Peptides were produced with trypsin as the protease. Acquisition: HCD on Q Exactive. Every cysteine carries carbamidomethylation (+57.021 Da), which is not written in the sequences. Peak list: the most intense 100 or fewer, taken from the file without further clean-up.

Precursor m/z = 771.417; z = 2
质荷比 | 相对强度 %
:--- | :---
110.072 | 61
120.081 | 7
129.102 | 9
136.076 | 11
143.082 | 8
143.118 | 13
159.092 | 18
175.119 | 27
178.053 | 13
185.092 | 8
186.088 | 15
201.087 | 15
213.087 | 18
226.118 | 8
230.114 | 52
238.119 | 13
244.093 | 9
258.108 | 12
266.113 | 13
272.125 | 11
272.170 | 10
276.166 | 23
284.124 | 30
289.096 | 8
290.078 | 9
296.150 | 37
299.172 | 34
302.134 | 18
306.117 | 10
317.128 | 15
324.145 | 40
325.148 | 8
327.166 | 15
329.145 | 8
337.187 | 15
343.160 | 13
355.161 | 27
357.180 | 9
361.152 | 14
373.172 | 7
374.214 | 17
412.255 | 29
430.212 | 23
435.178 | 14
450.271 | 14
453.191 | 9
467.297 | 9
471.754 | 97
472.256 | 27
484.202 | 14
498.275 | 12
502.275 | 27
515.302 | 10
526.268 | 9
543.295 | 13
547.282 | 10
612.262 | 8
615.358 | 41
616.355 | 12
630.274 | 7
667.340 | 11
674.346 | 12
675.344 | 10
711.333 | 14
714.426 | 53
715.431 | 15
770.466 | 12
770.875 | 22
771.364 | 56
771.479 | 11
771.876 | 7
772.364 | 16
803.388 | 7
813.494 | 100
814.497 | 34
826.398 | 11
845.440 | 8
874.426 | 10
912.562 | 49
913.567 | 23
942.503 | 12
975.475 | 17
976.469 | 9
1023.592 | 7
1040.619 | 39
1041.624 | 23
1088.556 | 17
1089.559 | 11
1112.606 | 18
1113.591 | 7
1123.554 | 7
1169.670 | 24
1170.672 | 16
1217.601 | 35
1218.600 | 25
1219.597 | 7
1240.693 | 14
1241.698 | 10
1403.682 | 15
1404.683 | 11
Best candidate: ETAAEQVVVLQAQR (prob. 99%)
Mods: none
Share of listed intensity explained: 38%
Cleavages seen: 10 of 13
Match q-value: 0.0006
Order not fixed by the main ion series: E1-A3, A12-Q13
Identified fragments: y1 = 175.119, b2-H2O = 213.087, int(AAE) = 272.125, b3-H2O = 284.124, b3 = 302.134, int(AEQ) = 329.145, b4-H2O = 355.161, int(EQV) = 357.180, b4 = 373.172, y3 = 374.214, int(VLQA) = 412.255, b5-H2O = 484.202, y4 = 502.275, b6-H2O = 612.262, y5 = 615.358, b6 = 630.274, b7-H2O = 711.333, y6 = 714.426, y6 iso1 = 715.431, y7 = 813.494, y7 iso1 = 814.497, y8 = 912.562, y8 iso1 = 913.567, y9-NH3 = 1023.592, y9 = 1040.619, y9 iso1 = 1041.624, y10 = 1169.670, y10 iso1 = 1170.672, y11 = 1240.693, y11 iso1 = 1241.698